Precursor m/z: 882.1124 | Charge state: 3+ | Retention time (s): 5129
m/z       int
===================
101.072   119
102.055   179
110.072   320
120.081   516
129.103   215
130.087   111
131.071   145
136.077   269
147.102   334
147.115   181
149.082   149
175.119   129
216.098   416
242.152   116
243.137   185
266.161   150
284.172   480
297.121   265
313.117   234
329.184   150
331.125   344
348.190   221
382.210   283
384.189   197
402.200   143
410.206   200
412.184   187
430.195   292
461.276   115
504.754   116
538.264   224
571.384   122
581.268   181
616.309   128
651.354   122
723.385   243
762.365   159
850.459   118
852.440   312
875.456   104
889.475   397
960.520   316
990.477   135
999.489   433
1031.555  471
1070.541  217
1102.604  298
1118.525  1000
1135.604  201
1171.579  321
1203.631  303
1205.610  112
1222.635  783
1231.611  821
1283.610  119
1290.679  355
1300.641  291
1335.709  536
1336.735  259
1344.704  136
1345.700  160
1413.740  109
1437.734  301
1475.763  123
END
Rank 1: (pyro)-QQGLQLSHDQIIETAFEYYIHK
Certainty: confident
Modifications: cyclisation to pyroglutamate on the N-terminus
Elemental formula: C121H178N30O37
Monoisotopic mass: 2643.2969 Da
Error: +7.0 ppm
Explained intensity: 52%
Bonds covered: 16 of 21
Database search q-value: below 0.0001
Protein's organism: Saccharomyces cerevisiae
Peak assignments: immonium Q at 101.072 | immonium E at 102.055 | immonium H at 110.072 | immonium F at 120.081 | y1-H2O at 129.103 | y1-NH3 at 130.087 | immonium Y at 136.077 | y1 at 147.115 | internal-LQ at 242.152 | internal-IE at 243.137 | y2-H2O at 266.161 | y2 at 284.172 | b3 at 297.121 | internal-QLS at 329.184 | a4 at 382.210 | b4 at 410.206 | b5 at 538.264 | b11++ at 616.309 | b6 at 651.354 | y5 at 723.385 | y6 at 852.440 | b8 at 875.456 | b9 at 990.477 | y7 at 999.489 | y8 at 1070.541 | b10 at 1118.525 | y9 at 1171.579 | b11 at 1231.611 | y10-NH3 at 1283.610 | y10 at 1300.641 | b12 at 1344.704 | b12 isotope at 1345.700 | y11 at 1413.740

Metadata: Origin (species): Saccharomyces cerevisiae. Experimental condition: material: mitochondria; genotype: wild type; method: Orbitrap Exploris 480, DDA positive mode. The digest was prepared with trypsin. Fragmented using HCD.